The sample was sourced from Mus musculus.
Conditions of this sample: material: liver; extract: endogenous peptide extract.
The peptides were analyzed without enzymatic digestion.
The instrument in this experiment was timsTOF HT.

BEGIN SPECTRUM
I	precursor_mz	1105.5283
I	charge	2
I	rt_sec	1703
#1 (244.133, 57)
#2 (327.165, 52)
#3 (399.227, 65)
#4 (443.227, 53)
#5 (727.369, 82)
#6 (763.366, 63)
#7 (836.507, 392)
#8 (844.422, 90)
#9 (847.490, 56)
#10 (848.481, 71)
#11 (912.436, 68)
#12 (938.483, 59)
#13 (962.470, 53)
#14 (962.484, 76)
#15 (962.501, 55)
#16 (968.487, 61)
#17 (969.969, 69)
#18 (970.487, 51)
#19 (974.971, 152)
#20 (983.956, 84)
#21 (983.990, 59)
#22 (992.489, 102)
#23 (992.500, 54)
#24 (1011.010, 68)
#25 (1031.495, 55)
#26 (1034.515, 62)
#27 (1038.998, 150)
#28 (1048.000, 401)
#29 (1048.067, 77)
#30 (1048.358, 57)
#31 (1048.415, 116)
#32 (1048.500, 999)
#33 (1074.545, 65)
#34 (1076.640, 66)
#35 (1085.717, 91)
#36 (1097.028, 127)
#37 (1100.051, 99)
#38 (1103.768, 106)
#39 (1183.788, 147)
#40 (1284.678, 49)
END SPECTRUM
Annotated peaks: 244.133 (y2), 443.227 (b5), 727.369 (y7), 962.501 (b10), 970.487 (y9), 974.971 (b19-H2O^2), 983.990 (b19^2), 1038.998 (b20-H2O^2), 1048.000 (b20^2), 1097.028 (precursor-NH3^2)
Best match: VNTGAVGSYIYDKDPEGTVQP (0.90)
Elemental formula: C97H148N24O35; Share of listed intensity explained: 26%; Cleavages seen: 6 of 20; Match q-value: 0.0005; Source protein: Cysteine-rich protein 2 (Crip2, Q9DCT8); Position in protein: 188-208; Species: Mus musculus